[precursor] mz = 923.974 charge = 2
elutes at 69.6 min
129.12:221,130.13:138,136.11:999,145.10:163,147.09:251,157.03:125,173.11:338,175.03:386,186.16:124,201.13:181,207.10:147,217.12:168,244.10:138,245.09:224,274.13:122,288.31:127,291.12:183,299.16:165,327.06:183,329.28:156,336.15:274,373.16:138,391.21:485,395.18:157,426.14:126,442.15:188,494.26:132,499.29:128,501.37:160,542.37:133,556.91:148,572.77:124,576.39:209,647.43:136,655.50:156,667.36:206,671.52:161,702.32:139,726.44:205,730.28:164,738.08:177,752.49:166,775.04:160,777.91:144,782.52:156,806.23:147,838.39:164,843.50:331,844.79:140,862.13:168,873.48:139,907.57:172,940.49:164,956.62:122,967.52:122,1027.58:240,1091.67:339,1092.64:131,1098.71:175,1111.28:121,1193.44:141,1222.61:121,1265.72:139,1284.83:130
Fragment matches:
- y1-H2O, 129.12
- immonium Y, 136.11
- a2, 145.10
- y1, 147.09
- b2, 173.11
- b3, 336.15
- y3-H2O, 373.16
- y3, 391.21
- b4, 499.29
- y4-H2O, 501.37
- y5, 576.39
- y6, 647.43
- b6-H2O, 667.36
- y16^2, 873.48
- y8, 907.57
- b9, 940.49
- y10, 1091.67
- y10 iso1, 1092.64
Top hit: TAYYDAAALM[Oxidation]LAGKPFK
Estimated confidence: confident
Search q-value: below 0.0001; Source protein: Acyl-CoA dehydrogenase FadE19 (MSMEI_4598, I7GDZ5); Position in protein: 305-321; Protein's organism: Mycolicibacterium smegmatis; Precursor neutral mass: 1845.933 Da; Order not fixed by the main ion series: D5-A7, A8-L9, M10-L11, G13-K14, P15-F16

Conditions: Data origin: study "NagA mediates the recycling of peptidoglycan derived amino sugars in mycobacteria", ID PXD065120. Organism: Mycolicibacterium smegmatis. Experimental condition: material: whole cells; medium: Middlebrook 7H9; time: mid-exponential phase (OD600 0.8); genotype: nagA deletion mutant. The digestion used trypsin. The spectra were recorded on Orbitrap Fusion. Fragment tolerance: 0.5 m/z.